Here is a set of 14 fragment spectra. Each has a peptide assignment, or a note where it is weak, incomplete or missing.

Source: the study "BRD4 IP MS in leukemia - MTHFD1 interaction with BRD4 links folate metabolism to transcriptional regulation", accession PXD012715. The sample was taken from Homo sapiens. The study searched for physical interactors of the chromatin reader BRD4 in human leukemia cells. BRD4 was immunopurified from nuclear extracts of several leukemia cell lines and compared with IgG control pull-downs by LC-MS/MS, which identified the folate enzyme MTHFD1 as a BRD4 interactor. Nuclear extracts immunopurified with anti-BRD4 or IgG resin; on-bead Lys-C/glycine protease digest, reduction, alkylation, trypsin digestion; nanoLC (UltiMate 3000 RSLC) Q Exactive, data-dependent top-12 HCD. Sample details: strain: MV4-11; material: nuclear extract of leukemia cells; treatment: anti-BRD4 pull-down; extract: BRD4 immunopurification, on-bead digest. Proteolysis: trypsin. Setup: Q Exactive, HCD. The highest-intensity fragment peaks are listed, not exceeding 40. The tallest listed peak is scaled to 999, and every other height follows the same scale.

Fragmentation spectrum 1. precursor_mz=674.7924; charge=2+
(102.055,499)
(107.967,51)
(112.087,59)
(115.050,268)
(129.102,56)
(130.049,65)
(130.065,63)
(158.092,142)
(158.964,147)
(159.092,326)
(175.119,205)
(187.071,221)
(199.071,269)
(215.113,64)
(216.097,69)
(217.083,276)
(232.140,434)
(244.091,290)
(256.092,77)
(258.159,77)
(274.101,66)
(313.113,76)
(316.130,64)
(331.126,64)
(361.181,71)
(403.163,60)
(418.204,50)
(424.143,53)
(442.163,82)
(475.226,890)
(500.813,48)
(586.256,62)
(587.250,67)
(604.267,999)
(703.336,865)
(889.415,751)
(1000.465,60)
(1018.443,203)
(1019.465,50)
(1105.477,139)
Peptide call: NESELEAHLC[+47.9847]R 35%
Peak identities:
(102.055,499) [Imm-E]
(107.967,51) [?]
(112.087,59) [Imm-R-NH3]
(115.050,268) [?]
(129.102,56) [?]
(130.049,65) [?]
(130.065,63) [?]
(158.092,142) [y1-NH3]
(158.964,147) [?]
(159.092,326) [?]
(175.119,205) [y1]
(187.071,221) [?]
(199.071,269) [?]
(215.113,64) [?]
(216.097,69) [a2]
(217.083,276) [?]
(232.140,434) [?]
(244.091,290) [b2]
(256.092,77) [?]
(258.159,77) [?]
(274.101,66) [?]
(313.113,76) [b3-H2O]
(316.130,64) [?]
(331.126,64) [b3]
(361.181,71) [?]
(403.163,60) [?]
(418.204,50) [?]
(424.143,53) [?]
(442.163,82) [b4-H2O]
(475.226,890) [?]
(500.813,48) [?]
(586.256,62) [?]
(587.250,67) [?]
(604.267,999) [?]
(703.336,865) [?]
(889.415,751) [y7]
(1000.465,60) [y8-H2O]
(1018.443,203) [y8]
(1019.465,50) [?]
(1105.477,139) [y9]

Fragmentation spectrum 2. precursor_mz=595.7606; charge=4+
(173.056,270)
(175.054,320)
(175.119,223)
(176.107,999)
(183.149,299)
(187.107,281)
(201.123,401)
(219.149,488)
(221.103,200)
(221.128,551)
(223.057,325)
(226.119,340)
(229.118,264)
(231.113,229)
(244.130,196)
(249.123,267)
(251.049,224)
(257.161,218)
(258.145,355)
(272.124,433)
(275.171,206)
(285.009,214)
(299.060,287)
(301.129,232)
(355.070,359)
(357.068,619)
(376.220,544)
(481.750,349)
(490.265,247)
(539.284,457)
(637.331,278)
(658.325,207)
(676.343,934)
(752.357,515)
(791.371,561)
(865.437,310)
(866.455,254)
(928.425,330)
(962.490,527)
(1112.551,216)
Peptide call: GDVFTC[+45.9877]SVM[+15.9949]HEALHN[+0.9840]HYTQK 90%
PTMs: methylthio (MMTS) blocking on C6, oxidation on M9 and deamidation on N15 | Mass error: +2.1 ppm
Peak identities:
(173.056,270) [b2]
(175.054,320) [?]
(175.119,223) [?]
(176.107,999) [?]
(183.149,299) [?]
(187.107,281) [?]
(201.123,401) [?]
(219.149,488) [?]
(221.103,200) [?]
(221.128,551) [?]
(223.057,325) [?]
(226.119,340) [y5+++]
(229.118,264) [?]
(231.113,229) [?]
(244.130,196) [a3]
(249.123,267) [?]
(251.049,224) [?]
(257.161,218) [y2-H2O]
(258.145,355) [y2-NH3]
(272.124,433) [b3]
(275.171,206) [y2]
(285.009,214) [?]
(299.060,287) [?]
(301.129,232) [?]
(355.070,359) [?]
(357.068,619) [?]
(376.220,544) [y3]
(481.750,349) [?]
(490.265,247) [?]
(539.284,457) [y4]
(637.331,278) [?]
(658.325,207) [y5-H2O]
(676.343,934) [y5]
(752.357,515) [?]
(791.371,561) [y6]
(865.437,310) [?]
(866.455,254) [?]
(928.425,330) [y7]
(962.490,527) [?]
(1112.551,216) [y9]

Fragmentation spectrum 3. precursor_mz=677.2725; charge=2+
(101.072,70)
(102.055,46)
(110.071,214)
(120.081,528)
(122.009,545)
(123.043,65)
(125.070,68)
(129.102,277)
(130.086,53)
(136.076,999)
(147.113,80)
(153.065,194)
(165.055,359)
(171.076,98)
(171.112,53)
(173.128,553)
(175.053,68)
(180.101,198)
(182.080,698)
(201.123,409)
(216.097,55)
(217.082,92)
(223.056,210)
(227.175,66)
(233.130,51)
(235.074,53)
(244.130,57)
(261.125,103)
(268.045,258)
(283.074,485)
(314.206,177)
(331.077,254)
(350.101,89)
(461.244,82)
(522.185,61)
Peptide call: SLIM[+15.9949]SDTASTC[+45.9877]Y 80%
Peak identities:
(101.072,70) [?]
(102.055,46) [?]
(110.071,214) [?]
(120.081,528) [?]
(122.009,545) [?]
(123.043,65) [?]
(125.070,68) [?]
(129.102,277) [?]
(130.086,53) [?]
(136.076,999) [Imm-Y]
(147.113,80) [?]
(153.065,194) [?]
(165.055,359) [?]
(171.076,98) [?]
(171.112,53) [?]
(173.128,553) [a2]
(175.053,68) [?]
(180.101,198) [?]
(182.080,698) [y1]
(201.123,409) [b2]
(216.097,55) [?]
(217.082,92) [internal DT]
(223.056,210) [?]
(227.175,66) [internal LI]
(233.130,51) [internal IM[+15.9949]-CO]
(235.074,53) [internal M[+15.9949]S]
(244.130,57) [?]
(261.125,103) [internal IM[+15.9949]]
(268.045,258) [?]
(283.074,485) [?]
(314.206,177) [b3]
(331.077,254) [y2]
(350.101,89) [internal M[+15.9949]SD]
(461.244,82) [b4]
(522.185,61) [?]

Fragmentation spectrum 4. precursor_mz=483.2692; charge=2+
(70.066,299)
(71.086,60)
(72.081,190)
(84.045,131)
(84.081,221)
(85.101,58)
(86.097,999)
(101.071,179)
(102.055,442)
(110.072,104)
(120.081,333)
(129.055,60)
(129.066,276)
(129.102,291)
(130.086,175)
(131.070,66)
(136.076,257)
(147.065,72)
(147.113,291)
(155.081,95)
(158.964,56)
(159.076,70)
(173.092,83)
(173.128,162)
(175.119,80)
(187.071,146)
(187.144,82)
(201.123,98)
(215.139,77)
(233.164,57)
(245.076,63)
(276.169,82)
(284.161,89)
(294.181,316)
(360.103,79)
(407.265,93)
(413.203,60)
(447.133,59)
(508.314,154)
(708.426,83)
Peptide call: AGESITLFK 99%
PTMs: none | Mass error: +0.9 ppm | Specificity: one end was not made by the enzyme
Peak identities:
(70.066,299) [?]
(71.086,60) [?]
(72.081,190) [?]
(84.045,131) [Imm-E-H2O]
(84.081,221) [Imm-K-NH3]
(85.101,58) [?]
(86.097,999) [Imm-L/I]
(101.071,179) [a2]
(102.055,442) [Imm-E]
(110.072,104) [?]
(120.081,333) [Imm-F]
(129.055,60) [?]
(129.066,276) [b2]
(129.102,291) [y1-H2O]
(130.086,175) [y1-NH3]
(131.070,66) [?]
(136.076,257) [?]
(147.065,72) [?]
(147.113,291) [y1]
(155.081,95) [?]
(158.964,56) [?]
(159.076,70) [internal GE-CO]
(173.092,83) [?]
(173.128,162) [internal SI-CO]
(175.119,80) [?]
(187.071,146) [internal GE]
(187.144,82) [internal IT-CO]
(201.123,98) [internal SI]
(215.139,77) [internal IT]
(233.164,57) [?]
(245.076,63) [?]
(276.169,82) [y2-H2O]
(284.161,89) [?]
(294.181,316) [y2]
(360.103,79) [?]
(407.265,93) [y3]
(413.203,60) [?]
(447.133,59) [?]
(508.314,154) [y4]
(708.426,83) [y6]

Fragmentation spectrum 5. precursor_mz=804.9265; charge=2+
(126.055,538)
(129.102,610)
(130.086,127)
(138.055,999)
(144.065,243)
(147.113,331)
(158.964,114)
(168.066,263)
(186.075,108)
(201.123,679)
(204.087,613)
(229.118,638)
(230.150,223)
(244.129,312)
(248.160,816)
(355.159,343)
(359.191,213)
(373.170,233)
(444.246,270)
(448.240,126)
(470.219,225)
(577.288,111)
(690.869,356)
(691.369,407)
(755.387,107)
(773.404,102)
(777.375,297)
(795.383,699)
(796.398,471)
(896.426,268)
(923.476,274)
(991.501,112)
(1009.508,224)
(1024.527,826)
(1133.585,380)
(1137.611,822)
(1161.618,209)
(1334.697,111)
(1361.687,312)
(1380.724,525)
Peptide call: VESGVLTKPVEAETK and a sodium ion in place of a proton (+21.982 Da), position not fixed by the fragments 90%
Peak identities:
(126.055,538) [?]
(129.102,610) [y1-H2O]
(130.086,127) [y1-NH3]
(138.055,999) [?]
(144.065,243) [?]
(147.113,331) [y1]
(158.964,114) [?]
(168.066,263) [?]
(186.075,108) [?]
(201.123,679) [a2]
(204.087,613) [?]
(229.118,638) [b2]
(230.150,223) [y2-H2O]
(244.129,312) [internal SGV]
(248.160,816) [y2]
(355.159,343) [b4-H2O]
(359.191,213) [y3-H2O]
(373.170,233) [b4]
(444.246,270) [?]
(448.240,126) [y4]
(470.219,225) [?]
(577.288,111) [?]
(690.869,356) [y13++]
(691.369,407) [y13++ isotope]
(755.387,107) [y14++]
(773.404,102) [?]
(777.375,297) [y7-H2O]
(795.383,699) [y7]
(796.398,471) [?]
(896.426,268) [?]
(923.476,274) [y8]
(991.501,112) [?]
(1009.508,224) [?]
(1024.527,826) [y9]
(1133.585,380) [?]
(1137.611,822) [y10]
(1161.618,209) [b11]
(1334.697,111) [?]
(1361.687,312) [b13]
(1380.724,525) [y13]

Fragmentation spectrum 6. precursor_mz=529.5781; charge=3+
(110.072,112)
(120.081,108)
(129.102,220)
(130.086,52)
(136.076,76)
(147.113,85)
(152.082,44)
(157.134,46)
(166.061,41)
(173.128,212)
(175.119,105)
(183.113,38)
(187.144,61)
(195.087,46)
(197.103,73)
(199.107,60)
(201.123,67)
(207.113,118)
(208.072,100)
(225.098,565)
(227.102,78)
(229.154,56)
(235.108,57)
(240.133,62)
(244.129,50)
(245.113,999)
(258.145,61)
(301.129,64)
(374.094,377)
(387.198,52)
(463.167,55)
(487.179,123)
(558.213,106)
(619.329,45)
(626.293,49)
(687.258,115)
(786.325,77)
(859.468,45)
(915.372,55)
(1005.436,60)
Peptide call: SHC[+45.9877]IAEVEKDAIPE 99%
PTMs: methylthio (MMTS) blocking on C3 | Mass error: +0.5 ppm | Specificity: one end was not made by the enzyme
Peak identities:
(110.072,112) [Imm-H]
(120.081,108) [?]
(129.102,220) [?]
(130.086,52) [?]
(136.076,76) [?]
(147.113,85) [?]
(152.082,44) [?]
(157.134,46) [?]
(166.061,41) [?]
(173.128,212) [?]
(175.119,105) [?]
(183.113,38) [?]
(187.144,61) [?]
(195.087,46) [?]
(197.103,73) [a2]
(199.107,60) [?]
(201.123,67) [?]
(207.113,118) [?]
(208.072,100) [?]
(225.098,565) [b2]
(227.102,78) [y2-H2O]
(229.154,56) [?]
(235.108,57) [?]
(240.133,62) [internal EK-H2O]
(244.129,50) [internal KD]
(245.113,999) [y2]
(258.145,61) [internal EK]
(301.129,64) [?]
(374.094,377) [b3]
(387.198,52) [?]
(463.167,55) [internal C[+45.9877]IAE]
(487.179,123) [b4]
(558.213,106) [b5]
(619.329,45) [?]
(626.293,49) [?]
(687.258,115) [b6]
(786.325,77) [b7]
(859.468,45) [?]
(915.372,55) [b8]
(1005.436,60) [?]

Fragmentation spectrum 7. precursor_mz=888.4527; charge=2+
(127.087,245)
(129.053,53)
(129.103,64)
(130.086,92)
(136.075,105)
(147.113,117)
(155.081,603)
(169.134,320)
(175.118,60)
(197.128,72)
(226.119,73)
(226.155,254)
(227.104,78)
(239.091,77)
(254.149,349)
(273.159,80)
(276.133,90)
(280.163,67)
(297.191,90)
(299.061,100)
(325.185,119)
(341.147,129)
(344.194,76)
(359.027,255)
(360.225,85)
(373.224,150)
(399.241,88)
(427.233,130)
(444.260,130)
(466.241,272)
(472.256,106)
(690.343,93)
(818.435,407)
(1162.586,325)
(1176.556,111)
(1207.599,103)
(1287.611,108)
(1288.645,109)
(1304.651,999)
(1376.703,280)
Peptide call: GPVFAPPYEPLPENVK plus a sodium ion in place of a proton (+21.982 Da), site not determined 40%
Peak identities:
(127.087,245) [a2]
(129.053,53) [?]
(129.103,64) [y1-H2O]
(130.086,92) [y1-NH3]
(136.075,105) [Imm-Y]
(147.113,117) [y1]
(155.081,603) [b2]
(169.134,320) [internal PV-CO]
(175.118,60) [?]
(197.128,72) [internal PV]
(226.119,73) [?]
(226.155,254) [a3]
(227.104,78) [internal EP]
(239.091,77) [?]
(254.149,349) [b3]
(273.159,80) [?]
(276.133,90) [?]
(280.163,67) [?]
(297.191,90) [?]
(299.061,100) [?]
(325.185,119) [?]
(341.147,129) [?]
(344.194,76) [internal PVF]
(359.027,255) [?]
(360.225,85) [y3]
(373.224,150) [?]
(399.241,88) [?]
(427.233,130) [?]
(444.260,130) [a5]
(466.241,272) [?]
(472.256,106) [b5]
(690.343,93) [?]
(818.435,407) [y7]
(1162.586,325) [?]
(1176.556,111) [?]
(1207.599,103) [y10]
(1287.611,108) [?]
(1288.645,109) [?]
(1304.651,999) [y11]
(1376.703,280) [?]

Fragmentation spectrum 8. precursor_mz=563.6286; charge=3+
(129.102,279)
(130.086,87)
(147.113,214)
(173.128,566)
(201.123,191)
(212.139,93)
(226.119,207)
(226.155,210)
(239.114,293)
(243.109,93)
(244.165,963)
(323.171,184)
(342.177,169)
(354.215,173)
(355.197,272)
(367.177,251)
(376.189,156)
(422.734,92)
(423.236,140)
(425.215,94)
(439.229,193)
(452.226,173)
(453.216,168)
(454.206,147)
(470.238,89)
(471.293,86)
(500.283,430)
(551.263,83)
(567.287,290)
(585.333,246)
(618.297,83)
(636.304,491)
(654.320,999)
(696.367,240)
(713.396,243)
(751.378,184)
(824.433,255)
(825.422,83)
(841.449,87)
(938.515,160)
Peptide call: SLTHQSPPQQNVQPK 99%
PTMs: none | Mass error: -0.1 ppm | Specificity: one end was not made by the enzyme
Peak identities:
(129.102,279) [y1-H2O]
(130.086,87) [y1-NH3]
(147.113,214) [y1]
(173.128,566) [a2]
(201.123,191) [b2]
(212.139,93) [?]
(226.119,207) [internal PQ]
(226.155,210) [y2-H2O]
(239.114,293) [internal TH]
(243.109,93) [internal QN]
(244.165,963) [y2]
(323.171,184) [internal PPQ]
(342.177,169) [internal QNV]
(354.215,173) [y3-H2O]
(355.197,272) [y3-NH3]
(367.177,251) [?]
(376.189,156) [b7++]
(422.734,92) [?]
(423.236,140) [?]
(425.215,94) [?]
(439.229,193) [b4]
(452.226,173) [?]
(453.216,168) [?]
(454.206,147) [internal THQS]
(470.238,89) [internal QQNV]
(471.293,86) [y4]
(500.283,430) [?]
(551.263,83) [?]
(567.287,290) [b5]
(585.333,246) [y5]
(618.297,83) [?]
(636.304,491) [b6-H2O]
(654.320,999) [b6]
(696.367,240) [y6-NH3]
(713.396,243) [y6]
(751.378,184) [b7]
(824.433,255) [y7-NH3]
(825.422,83) [?]
(841.449,87) [y7]
(938.515,160) [y8]

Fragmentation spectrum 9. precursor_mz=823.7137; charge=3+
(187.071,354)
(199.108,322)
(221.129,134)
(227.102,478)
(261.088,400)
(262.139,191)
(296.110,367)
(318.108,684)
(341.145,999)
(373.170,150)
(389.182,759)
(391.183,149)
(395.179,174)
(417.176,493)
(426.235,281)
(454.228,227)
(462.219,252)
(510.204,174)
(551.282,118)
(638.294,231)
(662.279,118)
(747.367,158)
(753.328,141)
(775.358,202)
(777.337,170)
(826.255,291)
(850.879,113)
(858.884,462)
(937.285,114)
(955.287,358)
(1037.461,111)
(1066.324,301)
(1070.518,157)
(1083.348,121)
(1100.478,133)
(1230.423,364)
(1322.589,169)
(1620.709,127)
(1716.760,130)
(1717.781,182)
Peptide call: DAIPENLPPLTADFAEDKDVC[+45.9877]K plus a sodium ion in place of a proton (+21.982 Da), site not determined 40%
Peak identities:
(187.071,354) [b2]
(199.108,322) [?]
(221.129,134) [?]
(227.102,478) [?]
(261.088,400) [?]
(262.139,191) [?]
(296.110,367) [y2]
(318.108,684) [?]
(341.145,999) [?]
(373.170,150) [?]
(389.182,759) [?]
(391.183,149) [?]
(395.179,174) [y3]
(417.176,493) [?]
(426.235,281) [?]
(454.228,227) [?]
(462.219,252) [?]
(510.204,174) [y4]
(551.282,118) [?]
(638.294,231) [y5]
(662.279,118) [?]
(747.367,158) [?]
(753.328,141) [y6]
(775.358,202) [?]
(777.337,170) [?]
(826.255,291) [?]
(850.879,113) [?]
(858.884,462) [y15++]
(937.285,114) [?]
(955.287,358) [?]
(1037.461,111) [?]
(1066.324,301) [?]
(1070.518,157) [?]
(1083.348,121) [?]
(1100.478,133) [y9]
(1230.423,364) [?]
(1322.589,169) [?]
(1620.709,127) [?]
(1716.760,130) [y15]
(1717.781,182) [?]

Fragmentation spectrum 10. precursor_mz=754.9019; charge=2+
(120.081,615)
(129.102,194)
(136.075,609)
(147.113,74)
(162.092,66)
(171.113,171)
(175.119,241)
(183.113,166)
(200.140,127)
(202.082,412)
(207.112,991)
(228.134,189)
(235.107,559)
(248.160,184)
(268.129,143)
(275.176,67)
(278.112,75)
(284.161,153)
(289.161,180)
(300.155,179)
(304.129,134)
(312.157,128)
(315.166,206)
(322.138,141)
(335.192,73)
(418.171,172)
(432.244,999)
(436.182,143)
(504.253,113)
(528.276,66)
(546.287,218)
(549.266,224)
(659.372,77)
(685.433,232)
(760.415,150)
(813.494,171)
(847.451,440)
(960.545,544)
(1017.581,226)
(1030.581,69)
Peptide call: SFSNIISTLNP[+15.9949]TAK 60%
Peak identities:
(120.081,615) [Imm-F]
(129.102,194) [y1-H2O]
(136.075,609) [?]
(147.113,74) [y1]
(162.092,66) [?]
(171.113,171) [?]
(175.119,241) [?]
(183.113,166) [?]
(200.140,127) [y2-H2O]
(202.082,412) [internal SN]
(207.112,991) [a2]
(228.134,189) [internal NI]
(235.107,559) [b2]
(248.160,184) [?]
(268.129,143) [?]
(275.176,67) [?]
(278.112,75) [?]
(284.161,153) [?]
(289.161,180) [?]
(300.155,179) [?]
(304.129,134) [b3-H2O]
(312.157,128) [?]
(315.166,206) [internal SNI]
(322.138,141) [b3]
(335.192,73) [?]
(418.171,172) [b4-H2O]
(432.244,999) [y4]
(436.182,143) [b4]
(504.253,113) [?]
(528.276,66) [y5-H2O]
(546.287,218) [y5]
(549.266,224) [b5]
(659.372,77) [y6]
(685.433,232) [?]
(760.415,150) [y7]
(813.494,171) [?]
(847.451,440) [y8]
(960.545,544) [?]
(1017.581,226) [?]
(1030.581,69) [?]

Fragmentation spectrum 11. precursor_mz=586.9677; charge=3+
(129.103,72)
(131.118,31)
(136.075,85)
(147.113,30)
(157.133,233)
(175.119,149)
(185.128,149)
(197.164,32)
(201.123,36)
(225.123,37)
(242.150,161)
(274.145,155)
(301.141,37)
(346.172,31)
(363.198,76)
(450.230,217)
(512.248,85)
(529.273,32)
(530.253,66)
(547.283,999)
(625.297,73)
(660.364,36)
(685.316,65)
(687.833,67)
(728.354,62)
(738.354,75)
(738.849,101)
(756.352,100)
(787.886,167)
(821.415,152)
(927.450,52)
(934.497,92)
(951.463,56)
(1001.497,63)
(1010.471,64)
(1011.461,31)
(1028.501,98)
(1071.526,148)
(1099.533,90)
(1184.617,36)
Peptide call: ALVTYDLETAIPSSTR and a sodium ion in place of a proton (+21.982 Da), position not fixed by the fragments 90%
Peak identities:
(129.103,72) [?]
(131.118,31) [?]
(136.075,85) [Imm-Y]
(147.113,30) [?]
(157.133,233) [a2]
(175.119,149) [y1]
(185.128,149) [b2]
(197.164,32) [?]
(201.123,36) [internal VT]
(225.123,37) [?]
(242.150,161) [?]
(274.145,155) [y5++]
(301.141,37) [?]
(346.172,31) [y3-NH3]
(363.198,76) [y3]
(450.230,217) [y4]
(512.248,85) [?]
(529.273,32) [y5-H2O]
(530.253,66) [y5-NH3]
(547.283,999) [y5]
(625.297,73) [?]
(660.364,36) [y6]
(685.316,65) [b6]
(687.833,67) [y12++]
(728.354,62) [?]
(738.354,75) [y13++]
(738.849,101) [y13++ isotope]
(756.352,100) [?]
(787.886,167) [y14++]
(821.415,152) [?]
(927.450,52) [b8]
(934.497,92) [?]
(951.463,56) [?]
(1001.497,63) [?]
(1010.471,64) [b9-H2O]
(1011.461,31) [?]
(1028.501,98) [b9]
(1071.526,148) [a10]
(1099.533,90) [b10]
(1184.617,36) [?]

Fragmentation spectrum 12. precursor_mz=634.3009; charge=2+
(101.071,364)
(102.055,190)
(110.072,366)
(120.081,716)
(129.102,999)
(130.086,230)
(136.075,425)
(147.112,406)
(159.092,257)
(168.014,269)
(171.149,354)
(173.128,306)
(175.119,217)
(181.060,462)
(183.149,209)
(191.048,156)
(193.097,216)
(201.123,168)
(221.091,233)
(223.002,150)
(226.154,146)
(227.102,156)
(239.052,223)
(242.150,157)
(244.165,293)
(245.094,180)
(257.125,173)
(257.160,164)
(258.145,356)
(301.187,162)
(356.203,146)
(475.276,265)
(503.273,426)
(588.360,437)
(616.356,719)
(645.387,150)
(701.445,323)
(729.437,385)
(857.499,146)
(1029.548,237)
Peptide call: RAQFILQGDAC[+45.9877] 99%
PTMs: methylthio (MMTS) blocking on C11 | Mass error: +1.8 ppm | Specificity: one end was not made by the enzyme
Peak identities:
(101.071,364) [Imm-Q]
(102.055,190) [?]
(110.072,366) [?]
(120.081,716) [Imm-F]
(129.102,999) [?]
(130.086,230) [?]
(136.075,425) [?]
(147.112,406) [?]
(159.092,257) [?]
(168.014,269) [y1]
(171.149,354) [?]
(173.128,306) [?]
(175.119,217) [?]
(181.060,462) [?]
(183.149,209) [?]
(191.048,156) [?]
(193.097,216) [?]
(201.123,168) [?]
(221.091,233) [?]
(223.002,150) [?]
(226.154,146) [?]
(227.102,156) [?]
(239.052,223) [y2]
(242.150,157) [?]
(244.165,293) [?]
(245.094,180) [?]
(257.125,173) [?]
(257.160,164) [?]
(258.145,356) [?]
(301.187,162) [?]
(356.203,146) [b3]
(475.276,265) [a4]
(503.273,426) [b4]
(588.360,437) [a5]
(616.356,719) [b5]
(645.387,150) [?]
(701.445,323) [a6]
(729.437,385) [b6]
(857.499,146) [b7]
(1029.548,237) [b9]

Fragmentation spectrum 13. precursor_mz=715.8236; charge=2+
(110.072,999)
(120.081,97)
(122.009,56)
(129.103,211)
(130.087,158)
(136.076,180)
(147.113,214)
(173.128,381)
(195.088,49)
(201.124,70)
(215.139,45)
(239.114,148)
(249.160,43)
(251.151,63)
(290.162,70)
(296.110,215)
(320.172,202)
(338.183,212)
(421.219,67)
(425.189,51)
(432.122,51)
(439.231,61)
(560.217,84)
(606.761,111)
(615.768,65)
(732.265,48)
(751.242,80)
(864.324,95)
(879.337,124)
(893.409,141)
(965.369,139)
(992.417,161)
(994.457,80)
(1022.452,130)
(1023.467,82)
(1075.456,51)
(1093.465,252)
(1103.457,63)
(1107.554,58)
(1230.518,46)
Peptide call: SLHTLFGDELC[+45.9877]K plus a sodium ion in place of a proton (+21.982 Da), site not determined 90%
Peak identities:
(110.072,999) [Imm-H]
(120.081,97) [Imm-F]
(122.009,56) [?]
(129.103,211) [y1-H2O]
(130.087,158) [y1-NH3]
(136.076,180) [?]
(147.113,214) [y1]
(173.128,381) [a2]
(195.088,49) [?]
(201.124,70) [b2]
(215.139,45) [internal TL]
(239.114,148) [internal HT]
(249.160,43) [?]
(251.151,63) [internal LH]
(290.162,70) [?]
(296.110,215) [y2]
(320.172,202) [b3-H2O]
(338.183,212) [b3]
(421.219,67) [b4-H2O]
(425.189,51) [?]
(432.122,51) [?]
(439.231,61) [b4]
(560.217,84) [?]
(606.761,111) [y10-H2O++]
(615.768,65) [y10++]
(732.265,48) [y6]
(751.242,80) [?]
(864.324,95) [?]
(879.337,124) [y7]
(893.409,141) [b8]
(965.369,139) [?]
(992.417,161) [y8]
(994.457,80) [a9]
(1022.452,130) [b9]
(1023.467,82) [?]
(1075.456,51) [y9-H2O]
(1093.465,252) [y9]
(1103.457,63) [?]
(1107.554,58) [?]
(1230.518,46) [y10]

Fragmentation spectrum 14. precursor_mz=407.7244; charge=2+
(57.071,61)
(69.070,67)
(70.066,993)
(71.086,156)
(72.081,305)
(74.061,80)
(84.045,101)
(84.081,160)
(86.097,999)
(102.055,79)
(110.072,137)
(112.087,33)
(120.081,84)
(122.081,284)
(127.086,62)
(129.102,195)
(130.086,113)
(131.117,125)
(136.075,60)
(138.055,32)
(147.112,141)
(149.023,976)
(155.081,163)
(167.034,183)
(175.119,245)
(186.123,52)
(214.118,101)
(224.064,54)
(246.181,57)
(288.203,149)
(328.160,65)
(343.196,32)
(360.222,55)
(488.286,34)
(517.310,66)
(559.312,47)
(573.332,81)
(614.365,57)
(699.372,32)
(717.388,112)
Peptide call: PGTAAELR 90%; alternatively PGSAQQVK 5%
More than one peptide fits the precursor and some of the fragments.
PTMs: none | Mass error: -0.3 ppm
Peak identities (top candidate):
(57.071,61) [?]
(69.070,67) [?]
(70.066,993) [Imm-P]
(71.086,156) [?]
(72.081,305) [?]
(74.061,80) [Imm-T]
(84.045,101) [Imm-E-H2O]
(84.081,160) [?]
(86.097,999) [Imm-L/I]
(102.055,79) [Imm-E]
(110.072,137) [?]
(112.087,33) [Imm-R-NH3]
(120.081,84) [?]
(122.081,284) [?]
(127.086,62) [a2]
(129.102,195) [?]
(130.086,113) [?]
(131.117,125) [?]
(136.075,60) [?]
(138.055,32) [?]
(147.112,141) [?]
(149.023,976) [?]
(155.081,163) [b2]
(167.034,183) [?]
(175.119,245) [y1]
(186.123,52) [?]
(214.118,101) [?]
(224.064,54) [?]
(246.181,57) [?]
(288.203,149) [y2]
(328.160,65) [?]
(343.196,32) [?]
(360.222,55) [?]
(488.286,34) [y4]
(517.310,66) [?]
(559.312,47) [?]
(573.332,81) [?]
(614.365,57) [?]
(699.372,32) [y7-H2O]
(717.388,112) [y7]